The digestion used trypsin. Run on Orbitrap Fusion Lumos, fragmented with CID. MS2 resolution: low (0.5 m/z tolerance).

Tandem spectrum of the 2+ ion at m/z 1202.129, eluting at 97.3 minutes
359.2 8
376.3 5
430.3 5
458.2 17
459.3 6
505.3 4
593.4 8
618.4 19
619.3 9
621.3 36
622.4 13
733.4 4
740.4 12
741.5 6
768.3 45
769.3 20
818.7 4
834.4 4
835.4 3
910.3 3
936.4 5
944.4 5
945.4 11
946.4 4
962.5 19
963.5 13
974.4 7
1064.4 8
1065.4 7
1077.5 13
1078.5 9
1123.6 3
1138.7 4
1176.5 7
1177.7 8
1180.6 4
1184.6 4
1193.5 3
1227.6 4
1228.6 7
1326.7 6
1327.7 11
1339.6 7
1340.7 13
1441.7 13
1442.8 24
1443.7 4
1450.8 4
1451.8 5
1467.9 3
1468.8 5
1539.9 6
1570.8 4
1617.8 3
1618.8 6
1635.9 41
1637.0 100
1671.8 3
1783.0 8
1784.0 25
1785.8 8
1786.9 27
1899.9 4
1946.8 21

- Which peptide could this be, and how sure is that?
  (tmt)-EVYFPAQYVDQTDLEK(tmt) (confident)

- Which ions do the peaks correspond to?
  768.3 b4, 1635.9 y12, 621.3 b3, 769.3 b4 13C, 618.4 y3, 962.5 y6, 458.2 b2, 963.5 y6 13C, 622.4 b3 13C, 1441.7 b10, 1077.5 y7, 740.4 a4, 945.4 y6-NH3, 1078.5 y7 13C, 619.3 y3 13C, 1785.8 b13, 1064.4 b7, 1783.0 y13, 593.4 a3, 1339.6 y9, 1176.5 y8, 1065.4 b7 13C, 1326.7 b9, 459.3 b2 13C, 1618.8 y12-NH3, 936.4 b6, 430.3 a2, 944.4 y6-H2O, 376.3 y1, 946.4 y6-NH3 13C, 834.4 y5, 733.4 y4, 505.3 y2, 1450.8 y10-NH3, 1227.6 b8, 1617.8 y12-H2O

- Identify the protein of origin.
  Hydroxymethylglutaryl-CoA synthase, mitochondrial (Hmgcs2, P54869), residues 60 to 75.

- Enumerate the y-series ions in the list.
  y1, y2, y3, y4, y5, y6, y7, y8, y9, y12 and y13.